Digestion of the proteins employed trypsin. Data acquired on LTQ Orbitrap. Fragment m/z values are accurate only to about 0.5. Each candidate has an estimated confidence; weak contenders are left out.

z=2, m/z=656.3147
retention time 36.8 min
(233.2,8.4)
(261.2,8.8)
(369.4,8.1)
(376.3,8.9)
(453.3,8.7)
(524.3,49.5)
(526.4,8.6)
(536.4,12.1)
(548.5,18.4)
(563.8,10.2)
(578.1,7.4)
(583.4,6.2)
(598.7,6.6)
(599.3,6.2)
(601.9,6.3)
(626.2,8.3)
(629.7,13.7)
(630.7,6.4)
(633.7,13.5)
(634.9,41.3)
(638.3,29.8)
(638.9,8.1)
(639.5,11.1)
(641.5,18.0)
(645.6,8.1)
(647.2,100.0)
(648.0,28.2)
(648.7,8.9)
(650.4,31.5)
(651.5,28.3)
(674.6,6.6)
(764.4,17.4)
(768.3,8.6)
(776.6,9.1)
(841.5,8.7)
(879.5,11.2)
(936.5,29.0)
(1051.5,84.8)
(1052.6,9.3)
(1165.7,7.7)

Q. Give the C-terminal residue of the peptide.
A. K, that is, lysine.

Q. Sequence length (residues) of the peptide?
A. A total of 11 residues.

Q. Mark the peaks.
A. 536.4 is y4 | 764.4 is y6 +ID | 879.5 is y7 +D | 936.5 is y8 +G | 1051.5 is y9 +D | 526.4 is y9^2 | 261.2 is b2 +LF | 376.3 is b3 +D | 548.5 is b5 +GD | 776.6 is b7 +ID | 1165.7 is b10 +NQF | 233.2 is a2 | 647.2 is parent-H2O^2 | 1052.6 is y9 iso1

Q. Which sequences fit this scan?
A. LFDGDIDNQFK, almost certain, 99%

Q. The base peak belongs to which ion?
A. m/z 647.2 is due to parent-H2O^2, that is, the whole peptide after loss of water.